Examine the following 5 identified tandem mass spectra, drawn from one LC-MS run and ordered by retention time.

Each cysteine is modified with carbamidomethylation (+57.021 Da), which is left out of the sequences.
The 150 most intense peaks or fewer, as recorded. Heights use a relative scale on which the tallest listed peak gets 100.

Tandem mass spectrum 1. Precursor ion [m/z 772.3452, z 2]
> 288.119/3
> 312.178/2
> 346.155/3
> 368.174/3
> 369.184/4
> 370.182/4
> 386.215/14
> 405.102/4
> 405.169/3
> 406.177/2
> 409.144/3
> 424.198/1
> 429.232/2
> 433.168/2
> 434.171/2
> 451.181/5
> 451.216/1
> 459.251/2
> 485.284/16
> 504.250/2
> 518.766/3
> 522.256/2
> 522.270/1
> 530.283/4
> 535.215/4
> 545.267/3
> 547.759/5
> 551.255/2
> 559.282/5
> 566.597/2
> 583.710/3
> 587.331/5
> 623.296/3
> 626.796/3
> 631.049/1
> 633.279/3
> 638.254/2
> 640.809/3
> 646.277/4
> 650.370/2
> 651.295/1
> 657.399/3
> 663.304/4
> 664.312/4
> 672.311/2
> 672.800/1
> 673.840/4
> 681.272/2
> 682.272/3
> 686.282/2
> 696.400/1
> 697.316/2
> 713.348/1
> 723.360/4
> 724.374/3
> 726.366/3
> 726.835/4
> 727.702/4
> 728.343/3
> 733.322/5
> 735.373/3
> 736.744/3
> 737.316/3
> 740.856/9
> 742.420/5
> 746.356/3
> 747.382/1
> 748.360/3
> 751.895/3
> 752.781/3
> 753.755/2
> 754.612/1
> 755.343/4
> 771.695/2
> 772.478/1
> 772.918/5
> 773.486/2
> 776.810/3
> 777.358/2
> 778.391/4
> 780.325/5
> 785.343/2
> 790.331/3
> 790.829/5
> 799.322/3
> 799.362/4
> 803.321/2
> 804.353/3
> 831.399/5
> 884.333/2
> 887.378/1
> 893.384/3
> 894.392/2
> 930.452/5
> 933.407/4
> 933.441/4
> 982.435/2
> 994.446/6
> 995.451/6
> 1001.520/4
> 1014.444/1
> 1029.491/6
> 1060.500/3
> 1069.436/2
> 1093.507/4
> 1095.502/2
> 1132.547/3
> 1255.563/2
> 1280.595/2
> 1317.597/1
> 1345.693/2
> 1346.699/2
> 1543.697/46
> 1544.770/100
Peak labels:
* 312.178 = y2+
* 459.251 = y3+
* 530.283 = y4+
* 746.356 = y6+
* 893.384 = y7+
* 994.446 = y8+
* 1093.507 = y9+
* 672.311 = y11++
* 288.119 = b3+
* 451.181 = b4+
* 651.295 = b6+
* 728.343 = y6-H2O+
* 663.304 = y11-H2O++
* 433.168 = b4-H2O+
* 633.279 = b6-H2O+
* 780.325 = b7-H2O+
* 894.392 = y7+ 13C
* 995.451 = y8+ 13C
Putative IDs:
1) AESYVTM[+15.9949]SEAFHR (0.90)
Chemical formula: C66H98N18O23S | Intensity explained: 12% | Taxon: Caulobacter vibrioides
Likely co-fragmented peptide: VTVEDCVEKVPNR/2 at m/z 772.89, with y3+ 386.215, b4+ 429.232, y4+ 485.284, y6+ 742.420, y8+ 1001.520, b9+ 1060.500

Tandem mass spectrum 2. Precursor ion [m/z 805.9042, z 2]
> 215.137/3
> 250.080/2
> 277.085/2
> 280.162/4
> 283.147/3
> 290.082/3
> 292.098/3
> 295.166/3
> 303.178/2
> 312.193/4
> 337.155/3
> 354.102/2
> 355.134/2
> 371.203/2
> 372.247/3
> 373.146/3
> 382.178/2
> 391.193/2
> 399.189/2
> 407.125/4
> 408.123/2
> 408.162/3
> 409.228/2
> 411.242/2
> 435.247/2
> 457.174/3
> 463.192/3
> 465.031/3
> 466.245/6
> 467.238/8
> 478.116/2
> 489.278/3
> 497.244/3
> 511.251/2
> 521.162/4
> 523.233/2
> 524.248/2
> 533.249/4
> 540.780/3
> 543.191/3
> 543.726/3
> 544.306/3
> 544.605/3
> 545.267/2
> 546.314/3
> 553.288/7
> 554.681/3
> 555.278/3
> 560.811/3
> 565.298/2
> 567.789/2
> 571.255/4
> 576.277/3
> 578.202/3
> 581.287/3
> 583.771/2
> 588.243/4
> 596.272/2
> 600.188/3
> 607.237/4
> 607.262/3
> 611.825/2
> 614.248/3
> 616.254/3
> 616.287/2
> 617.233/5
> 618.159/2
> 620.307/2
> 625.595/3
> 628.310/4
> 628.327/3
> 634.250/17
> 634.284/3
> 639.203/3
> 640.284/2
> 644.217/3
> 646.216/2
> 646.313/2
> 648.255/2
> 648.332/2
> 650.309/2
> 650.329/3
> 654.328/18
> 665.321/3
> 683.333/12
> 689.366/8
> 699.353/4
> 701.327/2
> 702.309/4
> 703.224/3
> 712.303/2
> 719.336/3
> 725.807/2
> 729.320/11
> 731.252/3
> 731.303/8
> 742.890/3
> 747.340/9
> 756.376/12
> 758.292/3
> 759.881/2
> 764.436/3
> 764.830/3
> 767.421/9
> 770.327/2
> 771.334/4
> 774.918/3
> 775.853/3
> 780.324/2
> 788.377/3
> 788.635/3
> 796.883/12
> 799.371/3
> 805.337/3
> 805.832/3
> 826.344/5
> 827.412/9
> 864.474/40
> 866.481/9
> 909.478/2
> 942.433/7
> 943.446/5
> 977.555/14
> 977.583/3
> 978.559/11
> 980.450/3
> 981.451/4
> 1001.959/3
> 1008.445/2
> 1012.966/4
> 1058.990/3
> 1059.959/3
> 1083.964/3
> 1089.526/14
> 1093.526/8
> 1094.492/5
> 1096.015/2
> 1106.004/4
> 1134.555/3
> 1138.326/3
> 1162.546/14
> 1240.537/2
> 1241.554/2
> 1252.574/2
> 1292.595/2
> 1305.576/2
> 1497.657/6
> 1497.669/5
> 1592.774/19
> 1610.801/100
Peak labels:
* 409.228 = y3+
* 553.288 = y5+
* 654.328 = y6+
* 767.421 = y7+
* 864.474 = y8+
* 977.555 = y9+
* 489.278 = y9++
* 292.098 = b3+
* 407.125 = b4+
* 634.250 = b6+
* 747.340 = b7+
* 617.233 = b6-NH3+
* 729.320 = b7-H2O+
* 1610.801 = prec+
* 312.193 = int. PIT
* 978.559 = y9+ 13C
Putative IDs:
1) M[+15.9949]SGDNILPITGSPHR (0.99)
Chemical formula: C67H111N21O23S | Intensity explained: 34% | Taxon: Caulobacter vibrioides
Likely co-fragmented peptide: LNANYDRDTVYFDAGANNPQR/3 at m/z 805.38, with y2+ 303.178, b5+ 576.277, y6+ 699.353, y7+ 756.376, y8+ 827.412, y11+ 1252.574

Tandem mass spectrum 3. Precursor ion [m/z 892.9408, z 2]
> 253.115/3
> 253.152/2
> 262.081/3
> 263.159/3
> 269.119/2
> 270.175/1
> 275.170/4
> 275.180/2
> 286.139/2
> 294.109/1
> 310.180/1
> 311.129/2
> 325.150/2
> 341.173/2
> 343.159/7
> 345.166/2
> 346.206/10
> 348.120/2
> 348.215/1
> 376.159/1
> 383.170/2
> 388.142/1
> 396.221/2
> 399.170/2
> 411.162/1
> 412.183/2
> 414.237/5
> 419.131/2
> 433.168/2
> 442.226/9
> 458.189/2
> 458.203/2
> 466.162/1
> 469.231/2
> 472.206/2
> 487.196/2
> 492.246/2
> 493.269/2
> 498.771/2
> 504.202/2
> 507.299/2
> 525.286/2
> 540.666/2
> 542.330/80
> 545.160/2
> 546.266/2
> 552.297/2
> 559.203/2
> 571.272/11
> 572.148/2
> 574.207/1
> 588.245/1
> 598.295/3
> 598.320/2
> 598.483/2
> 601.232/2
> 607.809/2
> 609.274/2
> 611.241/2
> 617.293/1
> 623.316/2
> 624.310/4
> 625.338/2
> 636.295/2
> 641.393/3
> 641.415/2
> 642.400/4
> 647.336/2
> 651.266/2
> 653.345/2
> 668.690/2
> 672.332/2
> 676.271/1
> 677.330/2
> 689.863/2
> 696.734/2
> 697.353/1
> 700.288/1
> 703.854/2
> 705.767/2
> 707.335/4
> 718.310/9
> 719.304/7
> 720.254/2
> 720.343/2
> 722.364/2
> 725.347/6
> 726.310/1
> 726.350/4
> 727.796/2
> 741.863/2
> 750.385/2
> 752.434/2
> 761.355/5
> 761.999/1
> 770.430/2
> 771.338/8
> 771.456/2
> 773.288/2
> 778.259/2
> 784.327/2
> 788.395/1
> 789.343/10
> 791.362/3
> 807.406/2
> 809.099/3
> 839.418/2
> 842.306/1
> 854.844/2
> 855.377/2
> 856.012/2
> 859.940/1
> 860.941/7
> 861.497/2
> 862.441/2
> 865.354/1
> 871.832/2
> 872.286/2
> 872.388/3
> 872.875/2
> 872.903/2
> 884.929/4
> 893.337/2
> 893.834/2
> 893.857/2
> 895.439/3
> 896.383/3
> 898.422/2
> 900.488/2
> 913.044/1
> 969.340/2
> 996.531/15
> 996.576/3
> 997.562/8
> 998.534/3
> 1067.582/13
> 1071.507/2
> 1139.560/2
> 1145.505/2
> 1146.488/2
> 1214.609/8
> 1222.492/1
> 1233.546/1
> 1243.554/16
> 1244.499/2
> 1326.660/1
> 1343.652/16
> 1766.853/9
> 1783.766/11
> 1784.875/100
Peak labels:
* 275.170 = y2+
* 346.206 = y3+
* 542.330 = y5+
* 641.393 = y6+
* 770.430 = y7+
* 996.531 = y9+
* 498.771 = y9++
* 1067.582 = y10+
* 1214.609 = y11+
* 607.809 = y11++
* 1343.652 = y12+
* 672.332 = y12++
* 750.385 = y14++
* 286.139 = b3+
* 343.159 = b4+
* 442.226 = b5+
* 571.272 = b6+
* 718.310 = b7+
* 789.343 = b8+
* 1243.554 = b12+
* 752.434 = y7-H2O+
* 525.286 = y10-H2O++
* 741.863 = y14-NH3++
* 325.150 = b4-H2O+
* 700.288 = b7-H2O+
* 725.347 = b8-CH4SO+
* 771.338 = b8-H2O+
* 414.237 = a5+
* 860.941 = prec-CH4SO++
* 1784.875 = prec+
* 348.120 = int. EM[+15.9949]A
* 396.221 = int. PVAQ
* 726.350 = b8-CH4SO+ 13C
Putative IDs:
1) GDLGVEM[+15.9949]APEEVPVAQK (0.99)
Chemical formula: C76H125N19O28S | Intensity explained: 58% | Taxon: Caulobacter vibrioides

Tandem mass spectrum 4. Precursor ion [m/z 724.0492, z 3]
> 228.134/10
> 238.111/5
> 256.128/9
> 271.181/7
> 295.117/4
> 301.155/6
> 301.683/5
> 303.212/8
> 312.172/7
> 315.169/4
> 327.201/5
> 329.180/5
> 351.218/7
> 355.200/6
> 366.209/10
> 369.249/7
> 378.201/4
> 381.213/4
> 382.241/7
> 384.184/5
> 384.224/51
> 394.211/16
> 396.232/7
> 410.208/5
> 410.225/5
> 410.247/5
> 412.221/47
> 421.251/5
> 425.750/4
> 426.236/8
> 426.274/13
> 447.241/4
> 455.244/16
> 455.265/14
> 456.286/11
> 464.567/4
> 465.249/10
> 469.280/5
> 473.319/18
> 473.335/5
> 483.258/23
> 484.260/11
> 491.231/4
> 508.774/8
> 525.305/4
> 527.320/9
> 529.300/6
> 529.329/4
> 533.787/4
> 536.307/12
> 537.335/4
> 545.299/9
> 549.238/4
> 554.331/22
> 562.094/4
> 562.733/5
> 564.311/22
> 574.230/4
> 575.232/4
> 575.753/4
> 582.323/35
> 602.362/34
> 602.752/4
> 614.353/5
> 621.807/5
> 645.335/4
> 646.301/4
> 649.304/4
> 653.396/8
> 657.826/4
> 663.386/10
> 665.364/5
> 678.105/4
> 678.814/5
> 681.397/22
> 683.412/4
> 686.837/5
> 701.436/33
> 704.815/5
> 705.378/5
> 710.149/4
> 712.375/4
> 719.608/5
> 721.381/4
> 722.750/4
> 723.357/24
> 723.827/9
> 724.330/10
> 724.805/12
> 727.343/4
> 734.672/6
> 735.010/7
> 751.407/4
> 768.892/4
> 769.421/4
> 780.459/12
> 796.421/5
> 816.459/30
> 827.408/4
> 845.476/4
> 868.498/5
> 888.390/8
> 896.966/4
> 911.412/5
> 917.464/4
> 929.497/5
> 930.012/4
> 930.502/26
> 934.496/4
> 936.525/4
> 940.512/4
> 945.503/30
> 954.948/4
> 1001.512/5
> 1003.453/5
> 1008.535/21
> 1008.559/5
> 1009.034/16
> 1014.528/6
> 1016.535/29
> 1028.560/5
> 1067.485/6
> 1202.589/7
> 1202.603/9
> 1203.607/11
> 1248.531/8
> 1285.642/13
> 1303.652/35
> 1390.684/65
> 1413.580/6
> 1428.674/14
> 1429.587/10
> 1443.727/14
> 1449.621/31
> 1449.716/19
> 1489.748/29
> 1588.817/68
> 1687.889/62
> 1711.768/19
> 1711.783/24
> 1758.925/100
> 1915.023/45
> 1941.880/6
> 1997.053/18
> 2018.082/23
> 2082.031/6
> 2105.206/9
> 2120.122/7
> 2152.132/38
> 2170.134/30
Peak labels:
* 303.212 = y2+
* 473.319 = y4+
* 602.362 = y5+
* 301.683 = y5++
* 701.436 = y6+
* 351.218 = y6++
* 816.459 = y7+
* 945.503 = y8+
* 1016.535 = y9+
* 508.774 = y9++
* 1202.603 = y11+
* 1303.652 = y12+
* 1390.684 = y13+
* 1489.748 = y14+
* 1588.817 = y15+
* 1687.889 = y16+
* 1758.925 = y17+
* 929.497 = y18++
* 1915.023 = y19+
* 1008.535 = y20++
* 256.128 = b3+
* 412.221 = b5+
* 483.258 = b6+
* 582.323 = b7+
* 681.397 = b8+
* 780.459 = b9+
* 456.286 = y4-NH3+
* 683.412 = y6-H2O+
* 1285.642 = y12-H2O+
* 686.837 = y13-H2O++
* 394.211 = b5-H2O+
* 465.249 = b6-H2O+
* 564.311 = b7-H2O+
* 663.386 = b8-H2O+
* 228.134 = a3+
* 384.224 = a5+
* 455.265 = a6+
* 554.331 = a7+
* 653.396 = a8+
* 2170.134 = prec+
* 327.201 = int. GVAV
* 329.180 = int. TGVA
* 355.200 = int. PTGV
* 369.249 = int. VAVV
* 426.236 = int. PTGVA
* 525.305 = int. PTGVAV
* 484.260 = b6+ 13C
* 1009.034 = y20++ 13C
* 1203.607 = y11+ 13C
Putative IDs:
1) GPTGVAVVVSTGEAEDVEAVKR (0.99)
Chemical formula: C92H156N26O34 | Intensity explained: 59% | Taxon: Caulobacter vibrioides

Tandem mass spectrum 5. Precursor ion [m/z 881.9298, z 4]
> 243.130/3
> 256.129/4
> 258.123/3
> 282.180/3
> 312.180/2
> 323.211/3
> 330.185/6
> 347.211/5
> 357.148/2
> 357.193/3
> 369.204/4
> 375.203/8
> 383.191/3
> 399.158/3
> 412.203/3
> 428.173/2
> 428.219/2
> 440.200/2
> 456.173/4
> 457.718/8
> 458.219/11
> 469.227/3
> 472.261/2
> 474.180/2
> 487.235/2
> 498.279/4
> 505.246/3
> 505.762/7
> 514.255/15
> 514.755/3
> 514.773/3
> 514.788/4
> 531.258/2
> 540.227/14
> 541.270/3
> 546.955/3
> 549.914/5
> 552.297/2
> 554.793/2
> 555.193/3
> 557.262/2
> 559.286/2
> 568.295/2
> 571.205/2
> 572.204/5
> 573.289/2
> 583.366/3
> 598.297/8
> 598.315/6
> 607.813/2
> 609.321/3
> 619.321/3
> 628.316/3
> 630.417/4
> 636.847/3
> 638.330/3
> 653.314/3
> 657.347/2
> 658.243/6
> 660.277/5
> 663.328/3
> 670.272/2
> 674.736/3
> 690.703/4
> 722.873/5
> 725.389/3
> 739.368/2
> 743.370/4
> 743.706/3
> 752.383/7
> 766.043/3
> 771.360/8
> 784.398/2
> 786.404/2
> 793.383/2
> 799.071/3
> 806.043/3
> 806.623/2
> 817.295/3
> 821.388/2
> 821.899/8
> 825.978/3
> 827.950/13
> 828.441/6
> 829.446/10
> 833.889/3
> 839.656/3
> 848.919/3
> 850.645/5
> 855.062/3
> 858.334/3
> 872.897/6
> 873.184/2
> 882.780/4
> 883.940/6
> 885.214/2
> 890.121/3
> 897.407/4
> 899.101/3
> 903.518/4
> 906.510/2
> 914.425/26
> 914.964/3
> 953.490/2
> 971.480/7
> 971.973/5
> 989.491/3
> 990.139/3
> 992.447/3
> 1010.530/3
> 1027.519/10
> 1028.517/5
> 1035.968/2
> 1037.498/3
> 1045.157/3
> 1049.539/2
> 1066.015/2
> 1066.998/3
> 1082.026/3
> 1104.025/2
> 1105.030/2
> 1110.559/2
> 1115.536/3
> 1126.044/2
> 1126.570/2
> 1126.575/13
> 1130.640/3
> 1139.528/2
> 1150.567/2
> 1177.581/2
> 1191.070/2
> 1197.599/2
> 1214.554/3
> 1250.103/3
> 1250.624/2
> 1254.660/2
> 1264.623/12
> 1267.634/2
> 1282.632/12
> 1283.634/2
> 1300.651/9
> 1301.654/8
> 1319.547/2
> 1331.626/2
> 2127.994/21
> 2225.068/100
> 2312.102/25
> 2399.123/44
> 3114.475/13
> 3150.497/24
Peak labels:
* 312.180 = y2+
* 906.510 = y8+
* 636.847 = y12++
* 722.873 = y14++
* 827.950 = y16++
* 552.297 = y16+++
* 971.480 = y19++
* 2127.994 = y21+
* 2225.068 = y22+
* 2312.102 = y23+
* 771.360 = y23+++
* 2399.123 = y24+
* 989.491 = y29+++
* 3150.497 = y31+
* 375.203 = b3+
* 472.261 = b4+
* 559.286 = b5+
* 914.425 = b8+
* 1027.519 = b9+
* 1126.575 = b10+
* 1300.651 = b12+
* 3114.475 = b31+
* 1254.660 = y12-H2O+
* 1104.025 = y22-H2O++
* 1191.070 = y24-H2O++
* 258.123 = b2-H2O+
* 357.193 = b3-H2O+
* 541.270 = b5-H2O+
* 638.330 = b6-H2O+
* 897.407 = b8-NH3+
* 1282.632 = b12-H2O+
* 347.211 = a3+
* 383.191 = int. GDPI
* 456.173 = int. PGEDG
* 571.205 = int. PGEDGD
* 653.314 = int. PSPEEL
* 971.973 = y19++ 13C
* 1028.517 = b9+ 13C
* 1283.634 = b12-H2O+ 13C
* 1301.654 = b12+ 13C
Putative IDs:
1) QFVPSPEELVSSPGEDGDPIGDAAHSPVEGIVHR (0.90)
Chemical formula: C153H234N42O54 | Intensity explained: 51% | Taxon: Caulobacter vibrioides

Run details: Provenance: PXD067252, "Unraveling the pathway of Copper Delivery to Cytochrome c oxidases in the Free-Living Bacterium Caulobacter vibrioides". The specimen is from Caulobacter vibrioides NA1000. The sample: strain: NA1000; material: whole cells. Enzyme used for proteolysis: trypsin. Measured on timsTOF Pro.